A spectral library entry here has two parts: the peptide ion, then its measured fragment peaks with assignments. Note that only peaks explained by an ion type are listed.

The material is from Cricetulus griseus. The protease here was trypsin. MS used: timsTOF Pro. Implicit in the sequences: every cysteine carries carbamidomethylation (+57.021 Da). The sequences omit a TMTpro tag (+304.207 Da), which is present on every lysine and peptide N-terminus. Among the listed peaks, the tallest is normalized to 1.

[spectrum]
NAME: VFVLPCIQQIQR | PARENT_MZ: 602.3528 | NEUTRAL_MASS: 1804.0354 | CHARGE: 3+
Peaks
120.0830[0.44] [F immonium]  158.0940[0.12] [y1-NH3]  404.2840[0.41] [b1]  544.3160[0.09] [y4]  551.3490[1.00] [b2]  622.4220[0.12] [a3]  650.4170[0.54] [b3]  672.3750[0.44] [y5]
785.4590[0.28] [y6]  945.4920[0.39] [y7]  1042.5500[0.41] [y8]
Probability: 0.99

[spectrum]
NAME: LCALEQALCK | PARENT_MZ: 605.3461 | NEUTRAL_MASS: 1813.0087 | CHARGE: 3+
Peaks
305.2140[0.07] [tag ion]  451.3180[0.35] [y1]  578.3280[0.86] [b2]  611.3480[0.31] [y2]  649.3630[1.00] [b3]  724.4330[0.13] [y3]  762.4520[0.40] [b4]  891.4910[0.31] [b5]
923.5190[0.07] [y5]
Probability: 0.99

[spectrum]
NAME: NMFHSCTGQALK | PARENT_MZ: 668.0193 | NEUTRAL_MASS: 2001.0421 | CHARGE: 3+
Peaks
110.0720[1.00] [H immonium]  120.0810[0.46] [F immonium]  305.2120[0.05] [tag ion]  417.7150[0.05] [b4(2+)]  451.3190[0.19] [y1]  452.2260[0.06] [b5-H2O(2+)]  550.2970[0.22] [b2]  564.4020[0.09] [y2]
635.4390[0.11] [y3]  697.3620[0.35] [b3]  746.4710[0.07] [y4-NH3]  921.4520[0.10] [b5]  921.5590[0.06] [y6]  1367.6121[0.09] [b9]
Probability: 0.99

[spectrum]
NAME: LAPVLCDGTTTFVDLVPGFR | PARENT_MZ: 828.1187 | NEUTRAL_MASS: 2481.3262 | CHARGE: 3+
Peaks
120.0820[0.72] [F immonium]  155.0830[0.40] [PG internal]  175.1200[0.25] [y1]  418.2990[0.19] [b1]  459.2370[0.15] [y4-NH3]  476.2610[0.57] [y4]  489.3350[0.59] [b2]  575.3300[0.21] [y5]
657.4590[0.18] [a4]  685.4550[1.00] [b4]  688.4080[0.28] [y6]  798.5390[0.77] [b5]  803.4410[0.48] [y7]  902.5090[0.51] [y8]  958.5720[0.14] [b6]  1049.5790[0.29] [y9]
1130.6180[0.10] [b8]  1150.6270[0.24] [y10]  1231.6710[0.10] [b9]  1251.6720[0.17] [y11]  1314.7080[0.11] [b10-H2O]  1415.7590[0.20] [b11-H2O]
Probability: 0.99